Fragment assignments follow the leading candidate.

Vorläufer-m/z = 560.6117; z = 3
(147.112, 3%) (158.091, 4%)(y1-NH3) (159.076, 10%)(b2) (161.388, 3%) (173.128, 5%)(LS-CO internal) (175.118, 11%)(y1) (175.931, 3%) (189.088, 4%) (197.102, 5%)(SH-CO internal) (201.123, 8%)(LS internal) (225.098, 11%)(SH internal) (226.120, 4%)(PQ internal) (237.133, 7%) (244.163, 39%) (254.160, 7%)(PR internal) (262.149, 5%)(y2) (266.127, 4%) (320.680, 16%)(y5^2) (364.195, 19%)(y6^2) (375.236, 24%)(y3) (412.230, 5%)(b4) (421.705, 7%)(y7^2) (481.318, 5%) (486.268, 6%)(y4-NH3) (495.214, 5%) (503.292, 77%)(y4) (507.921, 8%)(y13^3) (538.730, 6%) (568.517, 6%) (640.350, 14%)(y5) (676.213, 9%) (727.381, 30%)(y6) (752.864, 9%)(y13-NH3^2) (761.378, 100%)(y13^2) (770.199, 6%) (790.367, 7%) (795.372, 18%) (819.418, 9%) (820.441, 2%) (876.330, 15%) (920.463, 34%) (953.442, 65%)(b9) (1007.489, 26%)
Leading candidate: SAPRPQSNDSHQLSR
Confidence: near certain
Other possibilities: none
Modified residues: none; Molecular formula: C67H110N26O25; Theoretical neutral mass: 1678.8135 Da; Precursor mass error: -0.2 ppm; Share of listed intensity explained: 68%; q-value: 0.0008; Neutral mass: 1678.813 Da; Residues whose order the peaks leave open: S1-A2, P3-R4, P5-N8

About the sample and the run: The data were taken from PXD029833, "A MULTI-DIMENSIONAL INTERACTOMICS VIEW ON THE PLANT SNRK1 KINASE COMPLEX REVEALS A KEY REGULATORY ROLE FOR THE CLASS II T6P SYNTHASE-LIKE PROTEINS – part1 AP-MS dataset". The sample material stems from Arabidopsis thaliana. For digestion, trypsin was used.